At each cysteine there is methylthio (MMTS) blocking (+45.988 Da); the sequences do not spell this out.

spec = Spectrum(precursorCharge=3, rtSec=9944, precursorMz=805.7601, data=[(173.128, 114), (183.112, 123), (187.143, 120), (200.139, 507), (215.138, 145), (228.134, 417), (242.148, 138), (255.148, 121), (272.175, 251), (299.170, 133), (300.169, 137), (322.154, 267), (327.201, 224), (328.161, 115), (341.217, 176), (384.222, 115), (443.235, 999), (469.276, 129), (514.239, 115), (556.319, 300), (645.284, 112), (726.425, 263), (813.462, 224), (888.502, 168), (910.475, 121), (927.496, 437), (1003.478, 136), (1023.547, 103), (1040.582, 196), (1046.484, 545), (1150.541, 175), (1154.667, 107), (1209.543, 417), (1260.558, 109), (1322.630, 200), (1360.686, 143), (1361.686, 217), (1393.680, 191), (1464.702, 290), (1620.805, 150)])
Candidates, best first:
1) NLVGVAAGLGVAAIYPHFVECLR (confidence 0.90)
PTMs: only the fixed ones
Formula: C110H175N29O28S2
Mass error: -0.7 ppm
Cleavages seen: 9 of 22
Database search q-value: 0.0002
Protein: Ferric/cupric reductase transmembrane component 1 (FRE1, P32791)
Species: Saccharomyces cerevisiae
Neutral mass: 2414.258 Da
Annotated peaks: 200.139 a2 | 228.134 b2 | 242.148 int(VAA) | 299.170 int(GVAA) | 327.201 b3 | 341.217 int(LGVA) | 384.222 b4 | 1046.484 y8 | 1209.543 y9 | 1322.630 y10 | 1393.680 y11 | 1464.702 y12 | 1620.805 y14

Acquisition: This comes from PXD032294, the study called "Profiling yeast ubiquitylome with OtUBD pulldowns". Sample from Saccharomyces cerevisiae. Sample conditions: material: whole cell lysate, affinity pulldown eluate; medium: YPD; time: mid-exponential phase. Protease: trypsin. The instrument in this experiment was Q Exactive.